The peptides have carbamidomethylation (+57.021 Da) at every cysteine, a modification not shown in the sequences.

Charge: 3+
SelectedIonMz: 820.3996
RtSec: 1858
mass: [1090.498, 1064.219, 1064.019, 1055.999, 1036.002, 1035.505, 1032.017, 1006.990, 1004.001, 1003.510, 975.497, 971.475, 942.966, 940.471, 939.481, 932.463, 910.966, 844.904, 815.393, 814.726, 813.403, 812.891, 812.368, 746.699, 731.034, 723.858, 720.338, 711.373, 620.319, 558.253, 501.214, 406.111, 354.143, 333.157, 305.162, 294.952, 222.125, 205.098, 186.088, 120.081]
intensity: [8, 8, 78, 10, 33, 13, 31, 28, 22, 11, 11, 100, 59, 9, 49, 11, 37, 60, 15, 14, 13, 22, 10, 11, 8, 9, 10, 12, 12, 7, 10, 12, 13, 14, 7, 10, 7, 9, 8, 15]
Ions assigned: F immonium 120.081, internal GQ 186.088, b2 205.098, a3 305.162, b3 333.157, b6-NH3 501.214, y6 620.319, y15^2 723.858, precursor-NH3^3 814.726, y18^2 844.904, y20-CH4SO^2 910.966, y10 932.463, y21-CH4SO^2 939.481, y20^2 942.966, y21^2 971.475, y23-CH4SO^2 1003.510, y22^2 1006.990, y24-CH4SO^2 1032.017, y23^2 1035.505, y24^2 1064.019
Candidate: FGQGGAGPVGGQGPRGM[+15.9949]GPGTPAGYGR
Estimated probability: 90%
Close rivals: none in contention
PTMs: oxidation on M17
Chemical formula: C104H159N35O33S
Calculated mass: 2458.1560 Da
Error: +8.5 ppm
Share of listed intensity explained: 70%
From protein: Splicing factor, proline- and glutamine-rich (SFPQ, P23246)
Position in protein: 667-693
Species: Homo sapiens
Measured neutral mass: 2458.177 Da

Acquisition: This sample is of Homo sapiens origin. Cleavage enzyme: trypsin. The experiment used HCD for fragmentation.